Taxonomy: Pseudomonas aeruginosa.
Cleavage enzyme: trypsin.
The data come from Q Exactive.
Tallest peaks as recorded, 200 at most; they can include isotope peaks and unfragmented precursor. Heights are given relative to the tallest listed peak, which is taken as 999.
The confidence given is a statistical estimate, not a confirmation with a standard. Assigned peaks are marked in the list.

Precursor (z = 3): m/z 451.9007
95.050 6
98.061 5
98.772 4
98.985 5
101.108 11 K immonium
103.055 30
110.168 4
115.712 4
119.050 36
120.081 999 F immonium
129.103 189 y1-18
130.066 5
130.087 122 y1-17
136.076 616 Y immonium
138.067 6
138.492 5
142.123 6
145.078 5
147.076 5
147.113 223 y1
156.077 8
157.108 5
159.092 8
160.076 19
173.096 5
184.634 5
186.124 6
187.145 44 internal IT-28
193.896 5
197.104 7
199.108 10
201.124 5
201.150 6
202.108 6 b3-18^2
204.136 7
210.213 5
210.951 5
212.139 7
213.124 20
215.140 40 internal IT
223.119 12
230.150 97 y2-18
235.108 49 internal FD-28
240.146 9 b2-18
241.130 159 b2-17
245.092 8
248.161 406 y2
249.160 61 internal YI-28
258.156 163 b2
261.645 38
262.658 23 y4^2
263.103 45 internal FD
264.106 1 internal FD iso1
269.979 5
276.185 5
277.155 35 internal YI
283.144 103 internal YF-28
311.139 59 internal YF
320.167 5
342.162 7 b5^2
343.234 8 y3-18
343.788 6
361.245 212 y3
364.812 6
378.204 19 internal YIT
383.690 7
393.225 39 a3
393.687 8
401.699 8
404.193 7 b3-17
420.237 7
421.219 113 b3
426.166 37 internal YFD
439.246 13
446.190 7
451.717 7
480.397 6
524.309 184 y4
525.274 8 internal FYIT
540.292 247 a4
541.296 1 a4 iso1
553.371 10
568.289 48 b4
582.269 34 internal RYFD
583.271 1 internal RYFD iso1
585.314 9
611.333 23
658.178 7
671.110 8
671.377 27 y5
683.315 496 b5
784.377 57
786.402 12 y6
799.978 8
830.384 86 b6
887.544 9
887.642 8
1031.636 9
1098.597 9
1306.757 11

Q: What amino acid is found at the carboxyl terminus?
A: Lysine, K.

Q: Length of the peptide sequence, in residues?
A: 10 residues long.

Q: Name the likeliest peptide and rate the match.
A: TRYFDFYITK (0.99)

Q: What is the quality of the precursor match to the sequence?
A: The computed m/z is 451.8994; the error is therefore +2.8 ppm.

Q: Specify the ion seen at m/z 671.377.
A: The signal at m/z 671.377 corresponds to y5, namely the last 5 residues (FYITK), charge 1+.